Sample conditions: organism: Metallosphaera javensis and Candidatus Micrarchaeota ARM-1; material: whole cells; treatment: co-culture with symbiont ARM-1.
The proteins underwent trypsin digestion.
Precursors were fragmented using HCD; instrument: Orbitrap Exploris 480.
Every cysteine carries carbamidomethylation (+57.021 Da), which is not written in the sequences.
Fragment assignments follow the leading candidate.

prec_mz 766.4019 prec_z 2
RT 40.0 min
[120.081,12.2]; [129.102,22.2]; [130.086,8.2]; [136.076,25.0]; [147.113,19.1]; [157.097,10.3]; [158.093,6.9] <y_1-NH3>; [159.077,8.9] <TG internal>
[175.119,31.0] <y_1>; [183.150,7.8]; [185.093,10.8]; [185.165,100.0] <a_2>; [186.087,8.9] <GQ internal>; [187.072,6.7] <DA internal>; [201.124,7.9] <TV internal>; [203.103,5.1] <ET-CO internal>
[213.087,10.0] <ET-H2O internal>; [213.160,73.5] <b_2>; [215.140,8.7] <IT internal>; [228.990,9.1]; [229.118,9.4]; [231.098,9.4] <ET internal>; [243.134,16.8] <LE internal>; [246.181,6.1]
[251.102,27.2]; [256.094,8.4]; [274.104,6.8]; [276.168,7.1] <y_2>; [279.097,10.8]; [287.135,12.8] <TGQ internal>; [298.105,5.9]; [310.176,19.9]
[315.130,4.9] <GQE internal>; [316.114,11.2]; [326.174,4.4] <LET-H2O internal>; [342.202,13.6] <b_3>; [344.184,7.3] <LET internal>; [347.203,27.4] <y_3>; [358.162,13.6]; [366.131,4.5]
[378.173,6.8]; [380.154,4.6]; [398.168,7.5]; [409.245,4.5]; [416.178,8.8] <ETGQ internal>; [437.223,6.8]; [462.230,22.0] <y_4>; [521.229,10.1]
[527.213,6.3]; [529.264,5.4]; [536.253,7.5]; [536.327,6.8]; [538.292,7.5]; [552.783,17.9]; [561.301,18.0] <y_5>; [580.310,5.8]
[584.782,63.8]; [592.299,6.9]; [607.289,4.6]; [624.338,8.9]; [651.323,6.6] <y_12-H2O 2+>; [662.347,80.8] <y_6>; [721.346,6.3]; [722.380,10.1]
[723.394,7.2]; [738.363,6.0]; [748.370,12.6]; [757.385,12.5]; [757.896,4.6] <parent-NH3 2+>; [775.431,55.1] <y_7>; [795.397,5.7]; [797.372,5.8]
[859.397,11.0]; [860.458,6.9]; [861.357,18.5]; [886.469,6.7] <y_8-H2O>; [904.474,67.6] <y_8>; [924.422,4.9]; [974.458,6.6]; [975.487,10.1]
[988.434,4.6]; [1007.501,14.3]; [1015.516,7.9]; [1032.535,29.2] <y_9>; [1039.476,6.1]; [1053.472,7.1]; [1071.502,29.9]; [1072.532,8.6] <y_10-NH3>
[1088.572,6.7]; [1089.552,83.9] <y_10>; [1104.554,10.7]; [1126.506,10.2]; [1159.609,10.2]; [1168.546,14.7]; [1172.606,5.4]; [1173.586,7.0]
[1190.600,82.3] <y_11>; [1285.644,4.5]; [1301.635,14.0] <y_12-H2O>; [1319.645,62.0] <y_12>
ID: VLETGQEITVDATR 0.99
Modifications: none | Calculated mass: 1530.7890 Da | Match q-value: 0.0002 | Measured neutral mass: 1530.789 Da